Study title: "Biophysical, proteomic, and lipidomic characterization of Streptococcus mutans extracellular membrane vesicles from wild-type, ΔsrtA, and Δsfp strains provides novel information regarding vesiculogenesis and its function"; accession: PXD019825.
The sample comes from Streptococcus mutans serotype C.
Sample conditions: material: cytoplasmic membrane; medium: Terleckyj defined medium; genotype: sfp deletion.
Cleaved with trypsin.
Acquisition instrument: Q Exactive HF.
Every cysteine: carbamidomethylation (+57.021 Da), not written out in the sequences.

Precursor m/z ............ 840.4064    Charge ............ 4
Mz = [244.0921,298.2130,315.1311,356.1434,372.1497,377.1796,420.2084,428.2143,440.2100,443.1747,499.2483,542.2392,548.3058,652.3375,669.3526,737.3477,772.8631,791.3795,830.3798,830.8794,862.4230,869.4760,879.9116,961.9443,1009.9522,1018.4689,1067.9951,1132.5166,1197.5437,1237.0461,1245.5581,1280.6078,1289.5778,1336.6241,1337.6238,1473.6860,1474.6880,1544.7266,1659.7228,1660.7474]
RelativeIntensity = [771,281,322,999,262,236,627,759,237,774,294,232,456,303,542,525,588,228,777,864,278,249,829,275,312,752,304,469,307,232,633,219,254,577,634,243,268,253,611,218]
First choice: LAINEAGISPEEVNYVN(+0.98)AHGTSTQANEKGESK
ID confidence: 90%
Mods: deamidation on N17 | Elemental formula: C141H224N40O55 | Mass error: +0.1 ppm | Cleavages seen: 15 of 31 | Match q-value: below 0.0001 | Species: Streptococcus mutans
Fragment matches: 356.1434 = int PEE | 830.8794 = y16++ isotope | 879.9116 = y17++ | 830.3798 = y16++ | 443.1747 = int SPEE | 244.0921 = int NE | 428.2143 = int AINE | 1018.4689 = y19++ | 1337.6238 = y13 isotope | 1245.5581 = y23++ | 420.2084 = y4 | 772.8631 = y15++ | 1336.6241 = y13 | 669.3526 = b7 | 737.3477 = y14++ | 1132.5166 = y21++ | 548.3058 = y5 | 315.1311 = int NEA | 1009.9522 = y19-NH3++ | 1067.9951 = y20++ | 652.3375 = b7-NH3 | 298.2130 = b3 | 862.4230 = y8 | 1474.6880 = y14 isotope | 372.1497 = int NEAG | 1544.7266 = y15 | 869.4760 = b9 | 1473.6860 = y14 | 377.1796 = int VNY | 1237.0461 = y23-NH3++ | 791.3795 = y7